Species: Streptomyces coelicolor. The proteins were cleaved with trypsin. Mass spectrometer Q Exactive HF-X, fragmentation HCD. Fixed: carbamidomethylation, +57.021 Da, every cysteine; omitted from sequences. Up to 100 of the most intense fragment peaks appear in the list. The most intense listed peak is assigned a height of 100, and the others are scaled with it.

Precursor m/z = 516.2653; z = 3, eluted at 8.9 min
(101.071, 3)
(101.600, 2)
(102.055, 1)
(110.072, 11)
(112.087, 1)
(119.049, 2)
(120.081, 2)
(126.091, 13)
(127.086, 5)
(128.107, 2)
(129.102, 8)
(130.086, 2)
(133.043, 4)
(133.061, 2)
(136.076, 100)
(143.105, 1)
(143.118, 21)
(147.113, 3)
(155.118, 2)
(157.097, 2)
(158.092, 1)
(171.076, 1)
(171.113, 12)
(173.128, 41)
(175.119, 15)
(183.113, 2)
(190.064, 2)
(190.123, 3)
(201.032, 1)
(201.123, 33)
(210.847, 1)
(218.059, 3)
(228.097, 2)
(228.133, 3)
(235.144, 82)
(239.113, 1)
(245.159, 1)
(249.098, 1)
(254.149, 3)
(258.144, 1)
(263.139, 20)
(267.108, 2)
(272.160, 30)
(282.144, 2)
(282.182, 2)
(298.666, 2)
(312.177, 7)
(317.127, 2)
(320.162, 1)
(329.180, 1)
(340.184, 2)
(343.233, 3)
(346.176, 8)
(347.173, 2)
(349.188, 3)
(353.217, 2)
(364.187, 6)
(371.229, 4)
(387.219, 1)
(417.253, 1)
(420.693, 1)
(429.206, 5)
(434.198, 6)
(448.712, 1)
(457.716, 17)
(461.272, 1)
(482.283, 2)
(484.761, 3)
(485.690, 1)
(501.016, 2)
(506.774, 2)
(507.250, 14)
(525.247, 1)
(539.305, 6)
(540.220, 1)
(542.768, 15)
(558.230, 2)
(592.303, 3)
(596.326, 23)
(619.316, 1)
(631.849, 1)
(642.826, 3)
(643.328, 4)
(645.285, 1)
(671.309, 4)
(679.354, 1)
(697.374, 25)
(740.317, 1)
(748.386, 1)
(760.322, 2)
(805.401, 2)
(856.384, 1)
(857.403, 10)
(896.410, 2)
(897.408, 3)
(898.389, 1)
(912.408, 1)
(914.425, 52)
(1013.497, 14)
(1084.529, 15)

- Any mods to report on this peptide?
  The answer is yes: acetylation on K12.

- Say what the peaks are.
  y1 = 175.119, y2 = 312.177, y3 = 482.283, y4 = 539.305, y5 = 596.326, y5(2+) = 298.666, y6 = 697.374, y6(2+) = 349.188, y7 = 857.403, y7(2+) = 429.206, y8 = 914.425, y8(2+) = 457.716, y9 = 1013.497, y9(2+) = 507.250, y10 = 1084.529, y10(2+) = 542.768, y11(2+) = 592.303, y12(2+) = 642.826, b2 = 263.139, b3 = 364.187, y1-NH3 = 158.092, y6-H2O(2+) = 340.184, y7-NH3(2+) = 420.693, y8-H2O = 896.410, y8-H2O(2+) = 448.712, b3-H2O = 346.176, a2 = 235.144, internal VG-CO = 129.102, internal VG = 157.097, internal VA = 171.113, internal VT-CO = 173.128, internal VT-H2O = 183.113, internal GC-CO = 190.064, internal VT = 201.123, internal GC = 218.059, internal GK[Acetyl] = 228.133, internal TVA-H2O = 254.149, internal TVA = 272.160, internal VGC = 317.127, internal VTVA = 371.229, imm. H = 110.072, imm. R-NH3 = 112.087, imm. K(ac)-NH3 = 126.091, imm. C(cam) = 133.043, imm. Y = 136.076, imm. K(ac) = 143.118, y12(2+) isotope = 643.328

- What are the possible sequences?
  YVTVAVGCTGGK[Acetyl]HR - 0.99

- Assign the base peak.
  The peak at m/z 136.076 is assigned to imm. Y, which represents the immonium ion of tyrosine.

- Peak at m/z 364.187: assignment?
  The ion b3 accounts for m/z 364.187: the first 3 residues (YVT), charge 1+.